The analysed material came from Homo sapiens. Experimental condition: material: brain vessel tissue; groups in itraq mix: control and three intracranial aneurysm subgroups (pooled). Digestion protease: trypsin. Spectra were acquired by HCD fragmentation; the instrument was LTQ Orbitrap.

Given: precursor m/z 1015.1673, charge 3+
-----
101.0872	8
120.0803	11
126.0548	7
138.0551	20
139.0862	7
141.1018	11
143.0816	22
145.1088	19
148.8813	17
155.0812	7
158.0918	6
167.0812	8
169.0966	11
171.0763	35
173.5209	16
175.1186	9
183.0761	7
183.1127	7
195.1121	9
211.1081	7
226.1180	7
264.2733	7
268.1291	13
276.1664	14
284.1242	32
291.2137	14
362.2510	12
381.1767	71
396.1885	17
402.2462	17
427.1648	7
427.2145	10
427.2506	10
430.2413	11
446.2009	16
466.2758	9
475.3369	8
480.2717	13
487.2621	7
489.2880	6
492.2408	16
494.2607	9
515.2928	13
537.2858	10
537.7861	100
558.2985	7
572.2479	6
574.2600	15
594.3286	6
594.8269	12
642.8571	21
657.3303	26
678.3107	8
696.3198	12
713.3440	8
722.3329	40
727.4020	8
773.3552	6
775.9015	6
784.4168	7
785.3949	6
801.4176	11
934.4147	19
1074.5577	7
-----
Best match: (+144.10)-EGVQK(+144.10)EDIPPADLSDQVPDTESETR
Assignment confidence: 99%
Mods: an iTRAQ 4-plex tag on the N-terminus and an iTRAQ 4-plex tag on K5
Backbone bonds with an ion: 12 of 24
From protein: Complement C3 (C3, P01024)
Ions assigned:
  537.79 b7²⁺
  381.18 int. PPAD
  722.33 y6
  284.12 int. PAD
  642.86 b9²⁺
  934.41 y8
  145.11 whole tag
  402.25 a3
  492.24 y4
  276.17 y2
  480.27 b6²⁺
  430.24 b3
  494.26 int. PPADL
  175.12 y1
  784.42 b12²⁺
  558.30 b4
  1074.56 b7
  594.33 b8²⁺
  775.90 b12-NH3²⁺
  158.09 y1-NH3